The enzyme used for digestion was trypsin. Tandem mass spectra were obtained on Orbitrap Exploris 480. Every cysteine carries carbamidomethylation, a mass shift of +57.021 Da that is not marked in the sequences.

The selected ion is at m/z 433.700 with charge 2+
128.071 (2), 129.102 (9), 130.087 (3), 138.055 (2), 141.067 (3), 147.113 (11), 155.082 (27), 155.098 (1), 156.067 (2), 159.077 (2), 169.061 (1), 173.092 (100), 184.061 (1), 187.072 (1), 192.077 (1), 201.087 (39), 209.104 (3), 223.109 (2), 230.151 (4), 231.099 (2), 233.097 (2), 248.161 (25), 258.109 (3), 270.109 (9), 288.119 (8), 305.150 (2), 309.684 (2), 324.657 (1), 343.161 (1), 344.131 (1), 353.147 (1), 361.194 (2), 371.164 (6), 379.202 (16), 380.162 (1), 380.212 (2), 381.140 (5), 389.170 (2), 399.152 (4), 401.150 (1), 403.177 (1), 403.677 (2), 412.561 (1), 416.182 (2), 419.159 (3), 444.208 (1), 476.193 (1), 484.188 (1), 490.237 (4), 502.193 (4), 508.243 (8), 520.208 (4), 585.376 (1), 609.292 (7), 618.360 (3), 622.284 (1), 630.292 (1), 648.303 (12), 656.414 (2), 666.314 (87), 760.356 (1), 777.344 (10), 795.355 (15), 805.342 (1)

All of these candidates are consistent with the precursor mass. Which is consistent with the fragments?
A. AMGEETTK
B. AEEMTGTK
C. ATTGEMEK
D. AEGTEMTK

D
The matched b and y ions number 3 for A, 5 for B, 3 for C and 10 for D.

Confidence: near certain
Interpreted peaks: 147.113: y(1), 248.161: y(2), 379.202: y(3), 508.243: y(4), 609.292: y(5), 305.150: y(5) 2+, 666.314: y(6), 795.355: y(7), 201.087: b(2), 258.109: b(3), 129.102: y(1)-H2O, 130.087: y(1)-NH3, 230.151: y(2)-H2O, 361.194: y(3)-H2O, 490.237: y(4)-H2O, 648.303: y(6)-H2O, 324.657: y(6)-H2O 2+, 777.344: y(7)-H2O, 173.092: a(2), 141.067: internal-GT-H2O, 159.077: internal-GT, 169.061: internal-EG-H2O, 187.072: internal-EG, 231.099: internal-TE, 233.097: internal-MT, 270.109: internal-EGT-H2O, 288.119: internal-EGT, 419.159: internal-GTEM